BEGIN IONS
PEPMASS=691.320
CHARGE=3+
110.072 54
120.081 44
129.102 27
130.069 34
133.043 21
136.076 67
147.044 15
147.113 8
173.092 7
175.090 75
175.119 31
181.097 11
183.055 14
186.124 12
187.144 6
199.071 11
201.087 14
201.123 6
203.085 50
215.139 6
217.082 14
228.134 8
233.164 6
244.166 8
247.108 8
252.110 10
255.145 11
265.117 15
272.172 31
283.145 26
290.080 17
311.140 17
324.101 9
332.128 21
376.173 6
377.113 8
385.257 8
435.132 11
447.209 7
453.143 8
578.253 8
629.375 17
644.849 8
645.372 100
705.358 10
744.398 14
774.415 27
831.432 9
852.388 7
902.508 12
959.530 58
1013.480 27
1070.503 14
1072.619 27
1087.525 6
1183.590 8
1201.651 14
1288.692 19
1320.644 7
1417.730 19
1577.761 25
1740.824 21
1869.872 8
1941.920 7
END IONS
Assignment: MAEYC(cam)ESELGKEPYLPR
Conf.: 99%
Also possible: none in contention
Modifications: carbamidomethylation on C5 | Molecular formula: C90H138N22O30S2 | Calculated monoisotopic mass: 2070.9391 Da | Matched intensity: 62% | Backbone bonds with an ion: 14 of 16 | Neutral mass: 2070.938 Da
Explained peaks:
m/z 133.04: imm. C(cam)
m/z 136.08: imm. Y
m/z 173.09: int AE-28
m/z 175.09: a2
m/z 175.12: y1
m/z 186.12: int GK
m/z 199.07: int ES-18
m/z 201.09: int AE
m/z 203.09: b2
m/z 217.08: int ES
m/z 255.15: y2-17
m/z 272.17: y2
m/z 290.08: int C(cam)E
m/z 324.10: int YC(cam)
m/z 332.13: b3
m/z 377.11: int C(cam)ES
m/z 385.26: y3
m/z 435.13: int EYC(cam)-18
m/z 453.14: int EYC(cam)
m/z 644.85: y11(2+)
m/z 645.37: y5
m/z 774.42: y6
m/z 902.51: y7
m/z 959.53: y8
m/z 1072.62: y9
m/z 1201.65: y10
m/z 1288.69: y11
m/z 1417.73: y12
m/z 1577.76: y13
m/z 1740.82: y14
m/z 1869.87: y15

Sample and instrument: Species listed for the study: Spodoptera frugiperda and Trichoplusia ni. Experimental condition: strain: Sf21; material: cells; extract: tryptic peptides, high pH reversed-phase prefractionated; method: MaxQuant Andromeda peak list, HCD FTMS. Proteins were digested with trypsin. Multiply charged fragments may be listed at their singly charged m/z, since the data were charge-deconvoluted.